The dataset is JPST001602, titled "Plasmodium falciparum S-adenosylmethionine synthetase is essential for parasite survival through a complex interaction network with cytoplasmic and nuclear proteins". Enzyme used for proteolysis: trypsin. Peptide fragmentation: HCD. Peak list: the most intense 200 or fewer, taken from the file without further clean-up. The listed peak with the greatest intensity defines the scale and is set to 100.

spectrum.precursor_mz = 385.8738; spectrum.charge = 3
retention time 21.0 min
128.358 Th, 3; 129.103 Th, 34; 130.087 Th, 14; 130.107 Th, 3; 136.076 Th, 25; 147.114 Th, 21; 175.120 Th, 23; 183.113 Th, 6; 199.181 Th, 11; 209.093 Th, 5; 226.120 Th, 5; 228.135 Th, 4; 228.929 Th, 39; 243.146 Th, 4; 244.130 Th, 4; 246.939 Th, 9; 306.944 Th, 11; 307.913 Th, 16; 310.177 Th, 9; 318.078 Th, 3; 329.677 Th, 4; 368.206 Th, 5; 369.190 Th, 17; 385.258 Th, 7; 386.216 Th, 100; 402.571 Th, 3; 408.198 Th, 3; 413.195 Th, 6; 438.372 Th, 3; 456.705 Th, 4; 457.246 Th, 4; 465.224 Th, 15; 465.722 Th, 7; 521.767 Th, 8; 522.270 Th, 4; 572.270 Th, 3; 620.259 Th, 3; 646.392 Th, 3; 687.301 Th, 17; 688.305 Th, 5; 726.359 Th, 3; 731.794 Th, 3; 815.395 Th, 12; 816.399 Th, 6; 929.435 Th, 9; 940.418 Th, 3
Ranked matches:
  ILNKDDFYK [99%]
Modified residues: none
Formula: C54H82N12O16
Calculated mass: 1154.5972 Da
Precursor mass error: +2.1 ppm
Matched intensity: 45%
Residues the ladder does not order: none
Interpreted peaks:
mz,ion
129.10,y1-H2O
130.09,y1-NH3
130.11,y1-H2O isotope
136.08,immonium Y
147.11,y1
199.18,a2
228.14,int. LN
243.15,int. NK
244.13,int. KD
310.18,y2
408.20,y6++
456.71,y7-NH3++
457.25,y3
465.22,y7++
465.72,y7++ isotope
521.77,y8++
522.27,y8++ isotope
572.27,y4
687.30,y5
688.31,y5 isotope
815.40,y6
816.40,y6 isotope
929.44,y7